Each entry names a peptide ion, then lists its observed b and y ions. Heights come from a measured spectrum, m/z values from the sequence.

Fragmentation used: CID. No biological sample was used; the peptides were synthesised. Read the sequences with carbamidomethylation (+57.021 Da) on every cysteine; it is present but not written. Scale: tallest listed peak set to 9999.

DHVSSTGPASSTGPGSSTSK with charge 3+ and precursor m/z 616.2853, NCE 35
332.169 -- 909 (y7++)
360.680 -- 909 (y8++)
411.204 -- 1363 (y9++)
422.225 -- 1363 (y4+)
426.696 -- 1817 (b9++)
454.720 -- 909 (y10++)
470.212 -- 3181 (b10++)
498.236 -- 1817 (y11++)
509.257 -- 909 (y5+)
513.728 -- 1817 (b11++)
564.252 -- 5000 (b12++)
566.278 -- 2273 (y6+)
582.281 -- 1363 (y13++)
592.763 -- 6816 (b13++)
663.331 -- 8637 (y7+)
669.800 -- 454 (b15++)
684.295 -- 454 (b7+)
704.831 -- 909 (y16++)
713.316 -- 1363 (b16++)
720.352 -- 9999 (y8+)
756.832 -- 909 (b17++)
797.881 -- 909 (y18++)
807.356 -- 2273 (b18++)
821.400 -- 4545 (y9+)
850.872 -- 454 (b19++)
852.385 -- 909 (b9+)
908.432 -- 3181 (y10+)
939.417 -- 454 (b10+)
995.464 -- 909 (y11+)
1026.449 -- 454 (b11+)

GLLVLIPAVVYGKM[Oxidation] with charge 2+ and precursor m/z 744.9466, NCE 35
284.197 -- 600 (b3+)
294.148 -- 100 (y2+)
351.170 -- 500 (y3+)
383.265 -- 900 (b4+)
496.349 -- 2600 (b5+)
497.276 -- 500 (y9++)
514.233 -- 1300 (y4+)
603.352 -- 300 (y11++)
609.433 -- 8398 (b6+)
613.301 -- 1100 (y5+)
659.894 -- 400 (y12++)
662.424 -- 100 (b13++)
706.486 -- 200 (b7+)
712.370 -- 800 (y6+)
716.436 -- 1000 (y13++)
777.523 -- 200 (b8+)
783.407 -- 200 (y7+)
876.592 -- 800 (b9+)
880.460 -- 9999 (y8+)
975.660 -- 1100 (b10+)
993.544 -- 3100 (y9+)
1106.628 -- 2400 (y10+)
1138.723 -- 700 (b11+)
1195.745 -- 200 (b12+)
1205.696 -- 500 (y11+)
1323.840 -- 600 (b13+)

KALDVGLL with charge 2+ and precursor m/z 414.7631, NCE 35
132.102 -- 1899 (y1+)
245.186 -- 1100 (y2+)
302.207 -- 1000 (y3+)
313.223 -- 600 (b3+)
349.216 -- 1600 (b7++)
401.276 -- 600 (y4+)
428.250 -- 600 (b4+)
516.303 -- 600 (y5+)
527.319 -- 1500 (b5+)
584.340 -- 1600 (b6+)
629.387 -- 100 (y6+)
697.424 -- 9999 (b7+)

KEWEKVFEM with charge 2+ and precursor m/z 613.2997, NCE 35
258.145 -- 1409 (b2+)
279.101 -- 1691 (y2+)
351.184 -- 423 (b5++)
391.691 -- 282 (y6++)
426.169 -- 2956 (y3+)
444.224 -- 1971 (b3+)
474.253 -- 1127 (b7++)
484.731 -- 563 (y7++)
525.238 -- 4365 (y4+)
538.774 -- 9999 (b8++)
549.252 -- 1409 (y8++)
573.267 -- 3803 (b4+)
653.333 -- 2534 (y5+)
701.362 -- 3381 (b5+)
782.375 -- 4787 (y6+)
800.430 -- 5209 (b6+)
947.499 -- 4648 (b7+)
968.455 -- 8027 (y7+)
1076.541 -- 1409 (b8+)
1097.497 -- 7323 (y8+)

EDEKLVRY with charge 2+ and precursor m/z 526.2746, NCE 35
182.081 -- 1548 (y1+)
245.077 -- 476 (b2+)
338.182 -- 3691 (y2+)
339.719 -- 1786 (y5++)
374.119 -- 357 (b3+)
404.240 -- 9999 (y6++)
435.738 -- 6664 (b7++)
437.251 -- 4760 (y3+)
461.753 -- 2976 (y7++)
502.214 -- 714 (b4+)
550.335 -- 7143 (y4+)
615.298 -- 476 (b5+)
678.430 -- 2142 (y5+)
714.367 -- 833 (b6+)
807.472 -- 833 (y6+)
870.468 -- 2739 (b7+)

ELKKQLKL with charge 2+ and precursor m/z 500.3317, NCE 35
243.134 -- 476 (b2+)
260.197 -- 952 (y2+)
314.195 -- 476 (b5++)
370.737 -- 952 (b6++)
371.229 -- 714 (b3+)
373.281 -- 476 (y3+)
379.268 -- 1904 (y6++)
434.784 -- 9999 (b7++)
435.810 -- 5712 (y7++)
627.382 -- 476 (b5+)
629.434 -- 2380 (y5+)
740.466 -- 952 (b6+)
757.529 -- 1190 (y6+)
870.614 -- 238 (y7+)

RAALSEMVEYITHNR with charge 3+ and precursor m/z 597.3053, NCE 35
175.119 -- 200 (y1+)
213.614 -- 300 (y3++)
228.146 -- 200 (b2+)
264.138 -- 400 (y4++)
289.162 -- 1400 (y2+)
299.183 -- 100 (b3+)
320.680 -- 600 (y5++)
380.195 -- 600 (b7++)
402.212 -- 2199 (y6++)
412.267 -- 400 (b4+)
426.221 -- 3401 (y3+)
429.729 -- 1500 (b8++)
466.733 -- 1300 (y7++)
494.250 -- 1100 (b9++)
499.299 -- 400 (b5+)
516.267 -- 1300 (y8++)
527.268 -- 9999 (y4+)
575.782 -- 1300 (b10++)
581.787 -- 1000 (y9++)
628.341 -- 4699 (b6+)
632.324 -- 300 (b11++)
640.353 -- 5000 (y5+)
646.309 -- 200 (y10++)
682.848 -- 1500 (b12++)
689.825 -- 200 (y11++)
751.377 -- 1000 (b13++)
759.382 -- 6801 (b7+)
781.885 -- 7997 (y13++)
803.416 -- 5600 (y6+)
808.398 -- 1000 (b14++)
817.404 -- 700 (y14++)
858.450 -- 3200 (b8+)
932.458 -- 4099 (y7+)
987.493 -- 5297 (b9+)
1031.527 -- 500 (y8+)
1150.556 -- 1999 (b10+)
1263.640 -- 500 (b11+)
1364.688 -- 300 (b12+)

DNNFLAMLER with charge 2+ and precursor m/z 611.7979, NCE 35
175.119 -- 200 (y1+)
230.077 -- 1300 (b2+)
304.162 -- 2099 (y2+)
344.120 -- 1100 (b3+)
417.246 -- 3601 (y3+)
491.188 -- 5097 (b4+)
497.263 -- 700 (y8++)
548.286 -- 5600 (y4+)
554.284 -- 400 (y9++)
604.273 -- 1100 (b5+)
619.323 -- 8900 (y5+)
675.310 -- 1600 (b6+)
732.407 -- 9999 (y6+)
806.350 -- 1200 (b7+)
879.476 -- 2800 (y7+)
919.434 -- 1000 (b8+)
993.519 -- 2800 (y8+)
1048.477 -- 600 (b9+)

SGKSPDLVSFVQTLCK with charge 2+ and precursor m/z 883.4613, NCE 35
273.156 -- 1087 (b3+)
307.143 -- 1739 (y2+)
360.188 -- 5219 (b4+)
420.228 -- 1087 (y3+)
457.241 -- 435 (b5+)
509.764 -- 217 (b10++)
521.275 -- 1739 (y4+)
541.289 -- 435 (y9++)
572.267 -- 2391 (b6+)
623.327 -- 1305 (b12++)
649.334 -- 2391 (y5+)
655.345 -- 217 (y11++)
673.851 -- 217 (b13++)
685.352 -- 2391 (b7+)
703.871 -- 870 (y12++)
730.393 -- 870 (b14++)
747.387 -- 652 (y13++)
748.402 -- 4782 (y6+)
784.420 -- 6303 (b8+)
810.409 -- 652 (b15++)
811.435 -- 1522 (y14++)
839.945 -- 1087 (y15++)
871.452 -- 1739 (b9+)
895.471 -- 1739 (y7+)
982.503 -- 9999 (y8+)
1018.520 -- 1522 (b10+)
1081.571 -- 3696 (y9+)
1117.589 -- 1305 (b11+)
1194.655 -- 2610 (y10+)
1245.647 -- 870 (b12+)
1309.682 -- 652 (y11+)
1346.695 -- 435 (b13+)
1406.735 -- 5000 (y12+)
1459.779 -- 652 (b14+)
1493.767 -- 1739 (y13+)
1621.862 -- 217 (y14+)

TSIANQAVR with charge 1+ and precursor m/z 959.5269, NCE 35
274.187 -- 317 (y2+)
302.171 -- 1269 (b3+)
345.224 -- 3808 (y3+)
373.208 -- 1745 (b4+)
473.283 -- 6825 (y4+)
487.251 -- 4602 (b5+)
587.326 -- 6825 (y5+)
615.310 -- 5873 (b6+)
658.363 -- 8251 (y6+)
686.347 -- 9999 (b7+)
771.447 -- 6347 (y7+)
785.415 -- 6030 (b8+)
858.479 -- 9364 (y8+)

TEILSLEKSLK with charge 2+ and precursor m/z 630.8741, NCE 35
231.098 -- 4299 (b2+)
260.197 -- 200 (y2+)
344.182 -- 3300 (b3+)
347.229 -- 1500 (y3+)
402.745 -- 500 (y7++)
457.266 -- 1100 (b4+)
457.763 -- 400 (b8++)
459.287 -- 700 (y8++)
475.324 -- 1800 (y4+)
515.829 -- 8398 (y9++)
544.298 -- 600 (b5+)
580.350 -- 900 (y10++)
604.366 -- 2099 (y5+)
657.382 -- 300 (b6+)
717.451 -- 2400 (y6+)
786.424 -- 1200 (b7+)
804.483 -- 9999 (y7+)
914.519 -- 200 (b8+)
917.567 -- 7597 (y8+)
1001.551 -- 500 (b9+)
1030.651 -- 3601 (y9+)
1114.635 -- 1000 (b10+)

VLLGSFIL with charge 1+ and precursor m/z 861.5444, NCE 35
383.265 -- 200 (b4+)
470.297 -- 400 (b5+)
536.308 -- 500 (y5+)
617.366 -- 5200 (b6+)
649.392 -- 2300 (y6+)
730.450 -- 9999 (b7+)
762.476 -- 100 (y7+)